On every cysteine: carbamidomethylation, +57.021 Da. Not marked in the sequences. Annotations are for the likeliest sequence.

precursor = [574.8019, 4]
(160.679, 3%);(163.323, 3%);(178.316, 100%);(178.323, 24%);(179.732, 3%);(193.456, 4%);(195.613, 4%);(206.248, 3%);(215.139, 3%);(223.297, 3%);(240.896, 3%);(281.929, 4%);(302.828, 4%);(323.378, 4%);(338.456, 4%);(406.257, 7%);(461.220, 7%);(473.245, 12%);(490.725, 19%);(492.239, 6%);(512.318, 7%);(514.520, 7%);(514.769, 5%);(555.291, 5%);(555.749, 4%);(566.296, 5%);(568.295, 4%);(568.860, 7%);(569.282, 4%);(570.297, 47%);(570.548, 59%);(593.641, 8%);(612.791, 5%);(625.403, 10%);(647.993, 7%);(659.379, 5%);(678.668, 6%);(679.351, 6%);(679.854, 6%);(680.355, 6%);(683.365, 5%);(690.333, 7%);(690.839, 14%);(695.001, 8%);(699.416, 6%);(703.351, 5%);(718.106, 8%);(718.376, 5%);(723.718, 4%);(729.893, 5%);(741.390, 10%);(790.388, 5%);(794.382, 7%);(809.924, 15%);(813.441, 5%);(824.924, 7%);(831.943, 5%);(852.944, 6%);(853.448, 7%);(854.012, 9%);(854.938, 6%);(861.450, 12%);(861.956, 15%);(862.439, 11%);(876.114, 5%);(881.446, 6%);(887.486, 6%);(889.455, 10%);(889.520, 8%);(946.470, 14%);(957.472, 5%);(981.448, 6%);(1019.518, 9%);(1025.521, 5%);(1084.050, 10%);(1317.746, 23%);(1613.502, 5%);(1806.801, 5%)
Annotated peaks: 215.139: a2, 406.257: z3, 490.725: z9^2, 555.291: y15^3, 570.297: parent-H2O^4, 570.548: parent-NH3^4, 612.791: y11^2, 659.379: c11^2, 679.351: z6, 680.355: z6+H, 690.839: y12^2, 794.382: z7, 809.924: c14^2, 881.446: z16^2, 889.455: y16^2, 946.470: c17^2, 981.448: z9+H, 1019.518: z18^2, 1084.050: c19^2, 1317.746: c11
Top candidate: ELLYNVALRVEEGDSADKFK 0.99
Matched intensity: 38%; Backbone bonds with an ion: 10 of 19; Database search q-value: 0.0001; Observed mass: 2295.178 Da; Order not shown by the fragments: E1-L2, L3-Y4, V6-L8, V10-E11, E12-G13, S15-D17, K18-F19

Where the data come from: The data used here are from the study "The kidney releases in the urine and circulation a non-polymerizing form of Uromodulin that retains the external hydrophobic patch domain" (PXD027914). Conditions of this sample: organism: Homo sapiens; method: Orbitrap Fusion Lumos, trypsin digest, EThcD. Proteins were proteolysed with trypsin. How were the ions fragmented? By EThcD.